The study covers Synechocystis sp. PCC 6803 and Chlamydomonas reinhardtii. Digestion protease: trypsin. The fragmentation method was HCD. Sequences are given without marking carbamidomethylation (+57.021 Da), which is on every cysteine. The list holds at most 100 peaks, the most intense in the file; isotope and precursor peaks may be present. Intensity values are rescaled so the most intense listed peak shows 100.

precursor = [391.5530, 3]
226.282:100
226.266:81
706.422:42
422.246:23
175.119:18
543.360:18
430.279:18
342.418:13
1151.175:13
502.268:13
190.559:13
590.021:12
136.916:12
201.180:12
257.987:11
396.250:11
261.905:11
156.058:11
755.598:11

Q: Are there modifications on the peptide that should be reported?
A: None to report.

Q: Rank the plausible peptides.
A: LSEHYLALAR
How sure: 99%

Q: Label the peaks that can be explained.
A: y1 = 175.119 | y4 = 430.279 | y5 = 543.360 | y6 = 706.422 | y7++ = 422.246

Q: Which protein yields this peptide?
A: 26S proteasome non-ATPase regulatory subunit 2 homolog (CHLRE_16g676197v5, A0A2K3CVU3, Chlamydomonas reinhardtii), residues 321 to 330.

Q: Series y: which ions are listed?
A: y1, y4, y5, y6 and y7.

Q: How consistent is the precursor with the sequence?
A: A theoretical m/z of 391.5523 puts the error at +1.9 ppm.